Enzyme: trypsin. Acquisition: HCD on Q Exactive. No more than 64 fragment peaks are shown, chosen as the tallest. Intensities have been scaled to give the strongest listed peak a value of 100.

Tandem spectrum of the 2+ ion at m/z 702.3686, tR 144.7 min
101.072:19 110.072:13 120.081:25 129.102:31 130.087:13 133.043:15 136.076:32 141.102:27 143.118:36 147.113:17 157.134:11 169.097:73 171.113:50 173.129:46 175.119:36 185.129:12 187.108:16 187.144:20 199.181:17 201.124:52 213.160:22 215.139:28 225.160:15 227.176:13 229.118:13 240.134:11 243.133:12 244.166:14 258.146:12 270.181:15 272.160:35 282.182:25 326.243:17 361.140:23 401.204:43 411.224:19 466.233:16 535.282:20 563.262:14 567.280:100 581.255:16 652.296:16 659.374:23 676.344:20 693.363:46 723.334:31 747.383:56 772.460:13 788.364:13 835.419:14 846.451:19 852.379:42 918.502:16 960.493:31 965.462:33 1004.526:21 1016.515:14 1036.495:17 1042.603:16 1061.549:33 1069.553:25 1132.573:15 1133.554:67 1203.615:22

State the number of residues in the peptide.
The peptide is 13 residues long.

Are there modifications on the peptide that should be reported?
No modification to report.

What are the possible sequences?
SLAATNVALQEMR
Posterior probability: 99%

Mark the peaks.
747.383 [y6], 201.124 [b2], 173.129 [a2], 693.363 [parent-H2O 2+], 175.119 [y1], 272.160 [b3], 1061.549 [y9], 960.493 [y8], 1203.615 [y11], 676.344 [y5], 101.072 [imm. Q], 846.451 [y7], 1132.573 [y10], 563.262 [y4], 244.166 [a3]
Likely also present: GLVPAIEAADAM[+15.9949]TK [z=2] - 147.113 [y1], 171.113 [b2], 270.181 [b3], 466.233 [y4], 652.296 [y6], 723.334 [y7], 852.379 [y8], 965.462 [y9], 1036.495 [y10], 1133.554 [y11]